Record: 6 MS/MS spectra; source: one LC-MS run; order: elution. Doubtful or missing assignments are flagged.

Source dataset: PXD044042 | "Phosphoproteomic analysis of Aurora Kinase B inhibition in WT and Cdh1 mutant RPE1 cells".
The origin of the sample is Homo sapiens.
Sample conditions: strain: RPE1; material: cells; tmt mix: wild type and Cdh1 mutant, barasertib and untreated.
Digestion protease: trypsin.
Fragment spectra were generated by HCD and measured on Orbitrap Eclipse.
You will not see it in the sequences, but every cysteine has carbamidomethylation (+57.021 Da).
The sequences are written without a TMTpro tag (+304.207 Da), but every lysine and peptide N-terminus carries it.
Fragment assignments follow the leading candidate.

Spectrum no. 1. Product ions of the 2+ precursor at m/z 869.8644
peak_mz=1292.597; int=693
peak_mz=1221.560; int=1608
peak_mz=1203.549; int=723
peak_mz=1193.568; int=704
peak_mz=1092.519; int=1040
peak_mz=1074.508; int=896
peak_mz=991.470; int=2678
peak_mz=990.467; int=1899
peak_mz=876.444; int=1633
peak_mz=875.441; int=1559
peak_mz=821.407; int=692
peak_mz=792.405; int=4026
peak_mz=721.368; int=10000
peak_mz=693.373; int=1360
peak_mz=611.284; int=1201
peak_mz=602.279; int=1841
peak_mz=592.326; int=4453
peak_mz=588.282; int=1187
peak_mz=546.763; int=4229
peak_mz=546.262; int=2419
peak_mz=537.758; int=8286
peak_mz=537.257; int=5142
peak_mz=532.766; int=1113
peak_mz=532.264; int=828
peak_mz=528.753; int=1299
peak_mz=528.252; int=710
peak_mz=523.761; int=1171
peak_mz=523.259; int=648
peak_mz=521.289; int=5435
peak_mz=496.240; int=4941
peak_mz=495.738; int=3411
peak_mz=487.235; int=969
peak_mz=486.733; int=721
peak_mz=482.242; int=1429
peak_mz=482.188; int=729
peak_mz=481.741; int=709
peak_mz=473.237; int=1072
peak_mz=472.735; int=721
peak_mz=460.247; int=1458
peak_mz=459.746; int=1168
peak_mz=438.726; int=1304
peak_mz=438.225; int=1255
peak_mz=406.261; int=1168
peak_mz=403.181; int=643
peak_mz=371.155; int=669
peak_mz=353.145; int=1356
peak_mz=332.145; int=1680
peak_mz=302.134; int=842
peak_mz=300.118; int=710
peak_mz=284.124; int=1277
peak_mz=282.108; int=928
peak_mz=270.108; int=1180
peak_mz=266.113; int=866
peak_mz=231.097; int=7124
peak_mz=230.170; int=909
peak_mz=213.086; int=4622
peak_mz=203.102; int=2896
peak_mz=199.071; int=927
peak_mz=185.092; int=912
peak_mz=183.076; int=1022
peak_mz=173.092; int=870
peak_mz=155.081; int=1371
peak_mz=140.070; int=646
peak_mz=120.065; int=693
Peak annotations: y1+ +T = 120.065; b1+ +T = 406.261; b2+ +D = 521.289; b3+ +A = 592.326; b4+ +E = 721.368; b5+ +A = 792.405; y2-H2O+ = 231.097; y3-H2O+ = 332.145; y4-H2O+ = 403.181; b6-H3PO4+ = 875.441; b7-H3PO4+ = 990.467; a4+ = 693.373; int. TEA-H2O = 284.124; int. TEA = 302.134; b6-H3PO4+ 13C = 876.444
What it could be:
1. TDAEAT(ph)DTEATET (very strong, 98%)
Modifications: phosphorylation on T6 | From protein: Small ribosomal subunit protein bS16m (MRPS16, Q9Y3D3) | Taxon: Homo sapiens

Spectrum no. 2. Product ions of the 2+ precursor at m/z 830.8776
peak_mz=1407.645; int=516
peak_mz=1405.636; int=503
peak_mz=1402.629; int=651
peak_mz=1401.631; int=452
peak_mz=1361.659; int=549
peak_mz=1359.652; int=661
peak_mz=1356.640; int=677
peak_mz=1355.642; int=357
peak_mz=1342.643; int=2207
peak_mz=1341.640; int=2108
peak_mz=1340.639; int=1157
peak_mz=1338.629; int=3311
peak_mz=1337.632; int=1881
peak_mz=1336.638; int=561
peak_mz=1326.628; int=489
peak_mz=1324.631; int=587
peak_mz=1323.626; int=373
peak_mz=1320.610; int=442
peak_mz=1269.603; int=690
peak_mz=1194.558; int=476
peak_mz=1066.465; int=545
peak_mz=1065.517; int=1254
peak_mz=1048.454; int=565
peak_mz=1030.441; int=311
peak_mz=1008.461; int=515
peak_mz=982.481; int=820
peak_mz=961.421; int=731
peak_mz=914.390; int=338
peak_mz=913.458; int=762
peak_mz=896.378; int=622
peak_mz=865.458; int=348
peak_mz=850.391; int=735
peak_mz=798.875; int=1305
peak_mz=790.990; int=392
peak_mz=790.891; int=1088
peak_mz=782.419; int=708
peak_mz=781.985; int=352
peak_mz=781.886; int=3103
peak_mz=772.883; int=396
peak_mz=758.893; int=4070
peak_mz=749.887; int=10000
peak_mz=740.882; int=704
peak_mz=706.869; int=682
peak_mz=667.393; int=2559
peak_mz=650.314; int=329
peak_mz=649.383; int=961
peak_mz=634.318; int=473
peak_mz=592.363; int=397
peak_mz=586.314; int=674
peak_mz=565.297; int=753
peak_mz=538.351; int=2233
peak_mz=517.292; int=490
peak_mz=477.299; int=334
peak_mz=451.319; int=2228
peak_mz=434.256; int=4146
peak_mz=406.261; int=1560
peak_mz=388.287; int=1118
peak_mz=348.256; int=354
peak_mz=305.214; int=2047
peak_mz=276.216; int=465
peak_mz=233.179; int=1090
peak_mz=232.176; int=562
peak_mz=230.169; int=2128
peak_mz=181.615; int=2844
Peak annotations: y1+ +K = 451.319; y2+ +S = 538.351; y3+ +E = 667.393; y4+ +D = 782.419; y5+ +M = 913.458; b1+ +E = 434.256; y3-H2O+ = 649.383; y6-H3PO4+ = 982.481; b2-CH4SO+ = 517.292; b3-H3PO4+ = 650.314; b5-H3PO4+ = 896.378; a1+ = 406.261; parent-H3PO4++ = 781.886; parent-CH4SO++ = 798.875; whole tag = 305.214
What it could be:
1. EM(ox)S(ph)MDESK (weak, 60%)
2. EMS(ph)M(ox)DESK (weak, 40%)
The site of the modification is ambiguous.
From protein: Leiomodin-1 (LMOD1, P29536) | Taxon: Homo sapiens

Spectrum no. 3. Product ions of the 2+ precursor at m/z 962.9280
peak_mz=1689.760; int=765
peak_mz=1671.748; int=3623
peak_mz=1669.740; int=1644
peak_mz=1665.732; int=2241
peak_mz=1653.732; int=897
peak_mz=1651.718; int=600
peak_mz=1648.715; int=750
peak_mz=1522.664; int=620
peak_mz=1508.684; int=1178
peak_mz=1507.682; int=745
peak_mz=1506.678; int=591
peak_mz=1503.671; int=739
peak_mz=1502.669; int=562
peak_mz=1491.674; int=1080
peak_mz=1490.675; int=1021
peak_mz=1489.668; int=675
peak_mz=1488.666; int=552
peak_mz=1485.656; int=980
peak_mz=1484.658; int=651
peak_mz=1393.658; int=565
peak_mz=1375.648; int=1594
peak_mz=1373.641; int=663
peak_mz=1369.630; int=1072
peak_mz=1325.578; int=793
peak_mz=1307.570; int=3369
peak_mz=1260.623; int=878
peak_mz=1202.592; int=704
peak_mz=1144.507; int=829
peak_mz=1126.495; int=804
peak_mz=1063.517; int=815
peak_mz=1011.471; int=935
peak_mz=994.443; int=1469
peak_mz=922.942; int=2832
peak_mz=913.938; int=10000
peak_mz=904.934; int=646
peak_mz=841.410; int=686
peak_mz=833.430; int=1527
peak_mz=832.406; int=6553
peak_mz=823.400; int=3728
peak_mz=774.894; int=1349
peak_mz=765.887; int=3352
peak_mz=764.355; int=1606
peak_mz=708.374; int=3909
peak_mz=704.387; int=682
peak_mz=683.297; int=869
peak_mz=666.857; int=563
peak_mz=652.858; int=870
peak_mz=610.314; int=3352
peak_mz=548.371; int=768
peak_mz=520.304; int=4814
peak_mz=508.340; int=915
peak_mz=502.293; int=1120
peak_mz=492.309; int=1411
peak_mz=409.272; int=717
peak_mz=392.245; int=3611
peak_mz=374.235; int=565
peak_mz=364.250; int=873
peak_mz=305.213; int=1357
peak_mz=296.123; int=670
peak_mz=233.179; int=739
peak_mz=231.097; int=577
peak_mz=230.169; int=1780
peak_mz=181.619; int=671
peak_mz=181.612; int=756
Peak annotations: b1+ +S = 392.245; b2+ +Q = 520.304; b4+ +PS = 704.387; b5+ +E = 833.430; b7+ +TE = 1063.517; b8++ +R = 610.314; b9++ +L = 666.857; y6-H3PO4+ = 764.355; y8-H3PO4+ = 994.443; y11-H3PO4+ = 1307.570; b2-H2O+ = 502.293; b8-NH3+ = 1202.592; b10-H3PO4++ = 708.374; b11-H3PO4++ = 765.887; b12-H3PO4++ = 823.400; a1+ = 364.250; a2+ = 492.309; parent-H3PO4++ = 913.938; int. ET = 231.097; whole tag = 305.213
What it could be:
1. SQPSETERLT(ph)DDY (very strong, 99%)
Modifications: phosphorylation on T10 | From protein: Integrin alpha-3 (ITGA3, P26006) | Taxon: Homo sapiens

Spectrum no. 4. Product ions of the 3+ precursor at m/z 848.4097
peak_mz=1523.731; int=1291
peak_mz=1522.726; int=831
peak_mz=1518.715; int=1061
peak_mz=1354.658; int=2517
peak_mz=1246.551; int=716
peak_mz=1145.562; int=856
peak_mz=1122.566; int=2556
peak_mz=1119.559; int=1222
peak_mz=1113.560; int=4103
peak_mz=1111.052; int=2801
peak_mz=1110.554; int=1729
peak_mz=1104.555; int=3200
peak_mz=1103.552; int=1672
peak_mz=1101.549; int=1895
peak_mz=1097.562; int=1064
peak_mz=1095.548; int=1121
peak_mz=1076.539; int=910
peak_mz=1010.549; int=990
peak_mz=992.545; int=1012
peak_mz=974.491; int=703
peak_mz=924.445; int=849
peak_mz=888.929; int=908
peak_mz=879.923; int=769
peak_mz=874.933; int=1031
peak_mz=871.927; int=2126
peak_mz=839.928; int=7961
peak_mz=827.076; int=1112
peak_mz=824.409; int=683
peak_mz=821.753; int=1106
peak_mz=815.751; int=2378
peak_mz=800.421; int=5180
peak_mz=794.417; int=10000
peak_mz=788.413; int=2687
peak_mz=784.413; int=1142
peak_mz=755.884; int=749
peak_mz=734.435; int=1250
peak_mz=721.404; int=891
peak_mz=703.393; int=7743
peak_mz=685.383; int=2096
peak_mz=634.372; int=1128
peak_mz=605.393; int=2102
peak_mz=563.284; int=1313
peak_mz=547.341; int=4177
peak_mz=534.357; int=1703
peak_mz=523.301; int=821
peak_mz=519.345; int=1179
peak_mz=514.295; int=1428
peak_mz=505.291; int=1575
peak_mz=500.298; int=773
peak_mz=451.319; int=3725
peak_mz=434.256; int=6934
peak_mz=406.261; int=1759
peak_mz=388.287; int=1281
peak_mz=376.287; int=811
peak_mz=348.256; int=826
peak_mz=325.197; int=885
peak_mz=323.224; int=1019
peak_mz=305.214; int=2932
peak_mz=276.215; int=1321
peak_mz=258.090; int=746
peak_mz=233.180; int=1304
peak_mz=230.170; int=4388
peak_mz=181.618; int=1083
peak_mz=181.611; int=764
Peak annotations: y1+ +K = 451.319; y12++ = 871.927; b1+ +E = 434.256; b2+ +I = 547.341; b3+ +S = 634.372; b7++ = 563.284; y2-CH4SO+ = 534.357; y3-CH4SO+ = 605.393; y4-CH4SO+ = 734.435; y6-CH4SO+ = 1010.549; y9-CH4SO+ = 1354.658; y12-CH4SO++ = 839.928; b4-H3PO4+ = 703.393; b7-H3PO4++ = 514.295; b12-H3PO4++ = 824.409; b13-H3PO4++ = 888.929; b14-H3PO4++ = 924.445; a1+ = 406.261; a2+ = 519.345; parent-H3PO4+++ = 815.751; parent-CH4SO+++ = 827.076; int. PAR = 325.197; whole tag = 305.214
What it could be:
1. EISS(ph)PARPCSFEEAM(ox)K (very strong, 98%)
Modifications: phosphorylation on S4 and oxidation on M15 | From protein: Nuclear factor of activated T-cells 5 (NFAT5, O94916) | Taxon: Homo sapiens

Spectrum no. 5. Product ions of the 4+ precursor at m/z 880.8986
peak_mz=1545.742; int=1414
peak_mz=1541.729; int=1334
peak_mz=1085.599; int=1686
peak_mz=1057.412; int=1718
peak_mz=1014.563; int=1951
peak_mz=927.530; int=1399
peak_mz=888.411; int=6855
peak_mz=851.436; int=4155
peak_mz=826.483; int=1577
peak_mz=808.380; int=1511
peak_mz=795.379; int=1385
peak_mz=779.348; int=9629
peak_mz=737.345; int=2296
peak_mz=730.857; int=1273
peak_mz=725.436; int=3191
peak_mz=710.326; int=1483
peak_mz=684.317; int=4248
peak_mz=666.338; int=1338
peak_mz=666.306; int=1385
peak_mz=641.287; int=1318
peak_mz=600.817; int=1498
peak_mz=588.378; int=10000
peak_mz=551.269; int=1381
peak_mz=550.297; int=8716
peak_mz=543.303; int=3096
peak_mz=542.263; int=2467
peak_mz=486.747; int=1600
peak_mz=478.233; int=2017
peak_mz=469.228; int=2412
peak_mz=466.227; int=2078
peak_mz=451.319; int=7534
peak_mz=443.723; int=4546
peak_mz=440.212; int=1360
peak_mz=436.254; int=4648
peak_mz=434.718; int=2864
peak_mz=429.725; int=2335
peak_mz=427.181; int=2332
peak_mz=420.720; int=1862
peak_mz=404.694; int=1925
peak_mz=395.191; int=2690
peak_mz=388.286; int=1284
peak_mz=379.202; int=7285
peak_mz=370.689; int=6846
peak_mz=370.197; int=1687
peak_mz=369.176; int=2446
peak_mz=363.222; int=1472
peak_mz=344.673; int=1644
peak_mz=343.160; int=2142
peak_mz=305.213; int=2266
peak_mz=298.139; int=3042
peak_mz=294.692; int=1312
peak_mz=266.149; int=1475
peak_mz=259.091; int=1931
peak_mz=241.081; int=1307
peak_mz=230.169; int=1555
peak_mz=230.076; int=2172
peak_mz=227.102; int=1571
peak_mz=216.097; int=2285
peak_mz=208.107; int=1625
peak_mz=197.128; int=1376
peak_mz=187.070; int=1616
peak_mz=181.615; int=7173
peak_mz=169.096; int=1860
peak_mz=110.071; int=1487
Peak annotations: y1+ +K = 451.319; y2+ +H = 588.378; y2++ = 294.692; y3+ +H = 725.436; y3++ = 363.222; y4+ +T = 826.483; y5+ +T = 927.530; y6+ +S = 1014.563; y7+ +A = 1085.599; y7++ = 543.303; y8++ +D = 600.817; y9++ +M = 666.338; y10++ +E = 730.857; y11++ +E = 795.379; y13++ +GE = 888.411; b1+ +M = 436.254; b2+ +N = 550.297; b3+ +C = 710.326; b4-H3PO4+ = 779.348; b6-H2O+ = 1057.412; int. GE = 187.070; int. SQ = 216.097; int. DN = 230.076; int. EE-H2O = 241.081; int. EE = 259.091; int. IDN = 343.160; immonium H = 110.071; whole tag = 305.213
What it could be:
1. MNCS(ph)PTSQIDNIGEEEMDASTTHHK (very strong, 98%)
Modifications: phosphorylation on S4 | From protein: RAC-gamma serine/threonine-protein kinase (AKT3, Q9Y243) | Taxon: Homo sapiens

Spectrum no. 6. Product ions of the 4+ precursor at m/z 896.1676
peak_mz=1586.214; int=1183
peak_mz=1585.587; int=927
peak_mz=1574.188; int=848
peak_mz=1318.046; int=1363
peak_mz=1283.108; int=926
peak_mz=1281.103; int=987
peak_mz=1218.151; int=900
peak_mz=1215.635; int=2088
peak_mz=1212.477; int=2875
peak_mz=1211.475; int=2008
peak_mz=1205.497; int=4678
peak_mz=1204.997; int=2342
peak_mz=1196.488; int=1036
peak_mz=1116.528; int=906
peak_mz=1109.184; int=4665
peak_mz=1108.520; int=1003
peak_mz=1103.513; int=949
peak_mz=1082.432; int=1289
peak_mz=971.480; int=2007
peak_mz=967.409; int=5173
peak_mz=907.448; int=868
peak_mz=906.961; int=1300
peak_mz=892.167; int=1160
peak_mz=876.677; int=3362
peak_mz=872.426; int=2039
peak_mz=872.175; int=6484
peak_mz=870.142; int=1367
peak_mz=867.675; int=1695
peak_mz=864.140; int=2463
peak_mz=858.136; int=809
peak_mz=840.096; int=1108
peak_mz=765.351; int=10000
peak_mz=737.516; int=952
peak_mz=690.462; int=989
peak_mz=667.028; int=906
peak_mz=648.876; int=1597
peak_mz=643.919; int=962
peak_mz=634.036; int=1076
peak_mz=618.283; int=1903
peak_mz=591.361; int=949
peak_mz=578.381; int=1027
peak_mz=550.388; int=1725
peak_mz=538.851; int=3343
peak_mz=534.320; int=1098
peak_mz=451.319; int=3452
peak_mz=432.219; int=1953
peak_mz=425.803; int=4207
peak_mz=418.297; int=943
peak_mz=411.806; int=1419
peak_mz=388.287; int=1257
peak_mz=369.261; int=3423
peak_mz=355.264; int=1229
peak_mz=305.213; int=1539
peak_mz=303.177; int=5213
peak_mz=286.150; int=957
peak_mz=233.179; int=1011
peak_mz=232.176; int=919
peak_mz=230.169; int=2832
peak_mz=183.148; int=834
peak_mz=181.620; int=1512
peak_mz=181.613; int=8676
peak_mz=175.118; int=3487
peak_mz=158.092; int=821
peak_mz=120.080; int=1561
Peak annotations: y1+ +R = 175.118; y2+ +Q = 303.177; y3+ +E = 432.219; y5+ +GE = 618.283; y6+ +F = 765.351; y8+ +SD = 967.409; y9+ +D = 1082.432; y10+ +E = 1211.475; b1+ +K = 737.516; b1++ = 369.261; b2++ +L = 425.803; b4++ +PE = 538.851; b6++ +PL = 643.919; b16+++ = 872.426; y1-NH3+ = 158.092; y2-NH3+ = 286.150; immonium F = 120.080; whole tag = 305.213; y10+ 13C = 1212.477
What it could be:
1. KLPEPLS(ph)WRSDEEDEDSDFGEEQR (weak, 50%)
2. KLPEPLSWRS(ph)DEEDEDSDFGEEQR (weak, 45%)
The site of the modification is ambiguous.
From protein: Glycerol-3-phosphate acyltransferase 1, mitochondrial (GPAM, Q9HCL2) | Taxon: Homo sapiens